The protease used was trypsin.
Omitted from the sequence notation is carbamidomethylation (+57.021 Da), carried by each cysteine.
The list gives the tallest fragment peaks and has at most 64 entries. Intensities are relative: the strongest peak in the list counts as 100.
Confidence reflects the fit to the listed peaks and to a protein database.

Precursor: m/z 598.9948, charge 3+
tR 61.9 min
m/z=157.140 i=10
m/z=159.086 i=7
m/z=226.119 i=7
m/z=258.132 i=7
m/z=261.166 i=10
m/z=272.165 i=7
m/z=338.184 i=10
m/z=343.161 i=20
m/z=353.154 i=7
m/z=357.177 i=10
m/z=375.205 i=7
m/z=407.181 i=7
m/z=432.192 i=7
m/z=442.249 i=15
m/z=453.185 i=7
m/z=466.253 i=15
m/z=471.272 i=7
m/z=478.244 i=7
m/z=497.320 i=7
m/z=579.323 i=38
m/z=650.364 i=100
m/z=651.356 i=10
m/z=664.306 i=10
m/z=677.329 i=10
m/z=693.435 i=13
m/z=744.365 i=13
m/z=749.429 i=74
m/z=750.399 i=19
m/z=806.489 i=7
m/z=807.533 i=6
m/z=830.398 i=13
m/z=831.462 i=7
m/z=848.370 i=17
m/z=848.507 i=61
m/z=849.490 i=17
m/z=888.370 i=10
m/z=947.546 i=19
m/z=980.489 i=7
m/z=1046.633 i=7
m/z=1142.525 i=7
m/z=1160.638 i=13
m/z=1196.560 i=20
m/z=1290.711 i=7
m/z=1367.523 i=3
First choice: ALSAYENVVVVAIQYR
How sure: 90%
Mods: none
Chemical formula: C82H131N21O24
Calculated mass: 1793.9676 Da
Mass error: -2.8 ppm
Share of listed intensity explained: 50%
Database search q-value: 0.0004
Precursor neutral mass: 1793.963 Da
Order taken from the database: A1-S3, A4-N7, I13-Q14, Y15-R16
What each peak is:
* 272.165 = b3
* 338.184 = y2
* 343.161 = ENV internal
* 579.323 = y4
* 650.364 = y5
* 749.429 = y6
* 830.398 = b8-H2O
* 831.462 = y7-NH3
* 848.507 = y7
* 1046.633 = y9